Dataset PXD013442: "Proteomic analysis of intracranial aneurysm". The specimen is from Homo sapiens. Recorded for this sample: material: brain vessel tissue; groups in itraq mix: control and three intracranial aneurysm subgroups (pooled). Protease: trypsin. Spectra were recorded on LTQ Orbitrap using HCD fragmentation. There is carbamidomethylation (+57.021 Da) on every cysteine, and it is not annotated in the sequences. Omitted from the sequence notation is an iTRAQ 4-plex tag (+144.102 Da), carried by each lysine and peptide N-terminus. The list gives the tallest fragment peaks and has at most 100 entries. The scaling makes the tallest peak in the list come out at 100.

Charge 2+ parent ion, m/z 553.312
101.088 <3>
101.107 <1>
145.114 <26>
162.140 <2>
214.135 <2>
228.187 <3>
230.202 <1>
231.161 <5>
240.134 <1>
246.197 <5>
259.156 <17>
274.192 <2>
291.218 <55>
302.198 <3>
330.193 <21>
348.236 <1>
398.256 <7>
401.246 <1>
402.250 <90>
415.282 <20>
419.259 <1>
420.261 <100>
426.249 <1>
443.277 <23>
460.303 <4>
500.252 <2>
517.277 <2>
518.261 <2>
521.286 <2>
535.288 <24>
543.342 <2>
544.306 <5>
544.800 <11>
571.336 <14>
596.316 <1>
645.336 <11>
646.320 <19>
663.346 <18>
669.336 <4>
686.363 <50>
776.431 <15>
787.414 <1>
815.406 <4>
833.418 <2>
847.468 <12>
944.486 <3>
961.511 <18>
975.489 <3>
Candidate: NALQDEK
Est. probability: 0.90
Modifications: only the fixed ones
Elemental formula: C41[13C]6H80N12[15N]2O16
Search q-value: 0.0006
Precursor neutral mass: 1104.609 Da
Order not shown by the fragments: none
Labelled peaks: y1 = 291.218 | y2 = 420.261 | y3 = 535.288 | y4 = 663.346 | y5 = 776.431 | y6 = 847.468 | b1 = 259.156 | b2 = 330.193 | b3 = 443.277 | b4 = 571.336 | b5 = 686.363 | b6 = 815.406 | y1-NH3 = 274.192 | y2-H2O = 402.250 | y3-H2O = 517.277 | y3-NH3 = 518.261 | y4-H2O = 645.336 | y4-NH3 = 646.320 | b3-NH3 = 426.249 | b5-NH3 = 669.336 | a1 = 231.161 | a2 = 302.198 | a3 = 415.282 | a4 = 543.342 | a6 = 787.414 | p-H2O++ = 544.306 | p-NH3++ = 544.800